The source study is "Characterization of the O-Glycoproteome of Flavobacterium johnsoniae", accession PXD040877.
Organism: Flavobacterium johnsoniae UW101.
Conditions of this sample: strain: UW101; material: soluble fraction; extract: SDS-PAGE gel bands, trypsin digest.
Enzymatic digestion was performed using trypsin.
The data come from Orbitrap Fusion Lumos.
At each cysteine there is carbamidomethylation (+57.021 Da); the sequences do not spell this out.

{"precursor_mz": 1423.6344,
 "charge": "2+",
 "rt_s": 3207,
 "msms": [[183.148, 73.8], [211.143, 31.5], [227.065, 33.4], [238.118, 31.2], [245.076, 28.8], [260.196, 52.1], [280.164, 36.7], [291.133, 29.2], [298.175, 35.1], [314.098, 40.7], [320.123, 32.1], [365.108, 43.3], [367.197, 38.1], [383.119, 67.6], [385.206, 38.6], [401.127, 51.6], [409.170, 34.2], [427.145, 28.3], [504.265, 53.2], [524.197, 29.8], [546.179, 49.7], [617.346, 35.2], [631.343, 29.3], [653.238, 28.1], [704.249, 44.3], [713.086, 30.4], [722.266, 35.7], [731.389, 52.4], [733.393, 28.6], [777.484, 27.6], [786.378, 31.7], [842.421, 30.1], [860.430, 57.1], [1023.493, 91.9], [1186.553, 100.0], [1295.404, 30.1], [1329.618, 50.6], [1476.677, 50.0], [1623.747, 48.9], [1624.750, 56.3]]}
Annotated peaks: 183.148 = int PI-28; 211.143 = int PI; 227.065 = b2-18; 245.076 = b2; 260.196 = y2; 280.164 = int SPI-18; 291.133 = int FE[Methyl]; 298.175 = int SPI; 314.098 = b3-18; 385.206 = int SPIS; 401.127 = b4-18; 409.170 = int SSYA; 504.265 = y4; 617.346 = y5; 631.343 = int PISSVF; 653.238 = b6; 731.389 = y6; 842.421 = y7-18; 860.430 = y7; 1023.493 = y8; 1186.553 = y9; 1329.618 = y10; 1476.677 = y11; 1623.747 = y12; 1624.750 = y12 iso1
Candidate: EDSSYASPISSVFFE[Methyl]YYENLEDLK
Probability correct: 0.90
Also possible: none found
Chemical formula: C130H184N26O46 | Calculated monoisotopic mass: 2845.2858 Da | Bonds covered: 12 of 23 | From protein: Acyl-CoA reductase (Fjoh_2463, A5FH29) | Position in protein: 281-304 | Protein's organism: Flavobacterium johnsoniae | Neutral mass: 2845.254 Da | Residues the ladder does not order: E1-D2, S3-A6, S7-V12, E21-D22, L23-K24